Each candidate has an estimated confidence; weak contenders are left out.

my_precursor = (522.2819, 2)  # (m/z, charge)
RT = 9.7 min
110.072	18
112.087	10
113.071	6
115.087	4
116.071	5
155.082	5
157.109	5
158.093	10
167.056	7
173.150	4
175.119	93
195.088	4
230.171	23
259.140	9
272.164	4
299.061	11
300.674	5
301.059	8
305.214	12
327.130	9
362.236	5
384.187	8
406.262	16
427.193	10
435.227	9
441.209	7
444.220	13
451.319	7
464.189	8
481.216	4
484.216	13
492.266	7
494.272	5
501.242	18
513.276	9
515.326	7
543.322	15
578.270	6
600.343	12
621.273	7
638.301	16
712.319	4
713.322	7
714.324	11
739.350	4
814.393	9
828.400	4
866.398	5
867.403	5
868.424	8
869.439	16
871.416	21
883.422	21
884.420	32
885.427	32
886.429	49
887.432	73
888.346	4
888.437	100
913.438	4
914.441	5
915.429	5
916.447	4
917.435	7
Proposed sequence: (+304.21)-THGPGDR 95%
Chemical formula: C37[13C]7H71N13[15N]2O14 | Precursor mass error: +1.1 ppm | Bonds covered: 4 of 6 | Measured neutral mass: 1042.549 Da | Order taken from the database: P4-D6
Labelled peaks:
110.072	imm(H)
112.087	imm(R-17)
157.109	y(1)-18
158.093	y(1)-17
175.119	y(1)
305.214	tag ion
327.130	internal GPGD
406.262	b(1)
427.193	y(4)-17
435.227	b(6)^2+
444.220	y(4)
484.216	y(5)-17
501.242	y(5)
513.276	p-18^2+
515.326	a(2)
543.322	b(2)
600.343	b(3)
621.273	y(6)-17
638.301	y(6)
869.439	b(6)

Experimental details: Species sampled: Arabidopsis thaliana. Recorded for this sample: material: seedlings; medium: MS solid medium. The proteins underwent trypsin digestion. Spectra from Q Exactive HF, fragmentation method HCD.